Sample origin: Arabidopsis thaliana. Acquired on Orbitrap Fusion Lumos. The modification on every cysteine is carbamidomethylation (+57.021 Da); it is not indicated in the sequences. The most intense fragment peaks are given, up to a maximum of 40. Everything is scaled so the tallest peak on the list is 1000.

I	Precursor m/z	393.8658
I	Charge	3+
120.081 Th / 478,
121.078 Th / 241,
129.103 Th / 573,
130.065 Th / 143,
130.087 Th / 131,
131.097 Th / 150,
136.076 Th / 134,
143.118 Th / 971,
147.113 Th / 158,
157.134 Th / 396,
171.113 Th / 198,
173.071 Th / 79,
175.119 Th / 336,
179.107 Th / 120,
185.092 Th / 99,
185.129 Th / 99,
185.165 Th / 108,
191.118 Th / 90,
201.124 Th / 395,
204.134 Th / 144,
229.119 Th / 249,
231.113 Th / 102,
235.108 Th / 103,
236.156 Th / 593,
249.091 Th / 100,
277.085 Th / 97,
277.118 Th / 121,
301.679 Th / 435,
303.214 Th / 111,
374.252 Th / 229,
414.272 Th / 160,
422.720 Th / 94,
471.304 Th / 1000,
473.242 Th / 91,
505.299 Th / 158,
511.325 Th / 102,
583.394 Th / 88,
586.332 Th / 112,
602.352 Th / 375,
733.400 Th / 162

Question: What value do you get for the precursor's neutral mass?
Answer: A neutral mass of 1178.576 Da follows from (m/z − 1.00728) × 3.

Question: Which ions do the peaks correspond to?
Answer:
* 471.304 = y4
* 143.118 = a2
* 236.156 = y4++
* 120.081 = immonium F
* 175.119 = y1
* 374.252 = y3
* 171.113 = b2
* 733.400 = y6
* 277.118 = EF internal
* 586.332 = y5
* 303.214 = y2
* 249.091 = M[Oxidation]E-CO internal
* 277.085 = M[Oxidation]E internal
* 422.720 = y7-H2O++

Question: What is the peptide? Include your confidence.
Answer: {"GLM[Oxidation]EFDPAKR": "near certain"}

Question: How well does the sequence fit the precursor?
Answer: The mass error is +0.1 ppm, as the calculated m/z is 393.8657.

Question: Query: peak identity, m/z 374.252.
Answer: Peak m/z 374.252 -> y3: the last 3 residues (AKR), charge 1+.

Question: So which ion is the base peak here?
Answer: Peak m/z 471.304 -> y4: the last 4 residues (PAKR), charge 1+.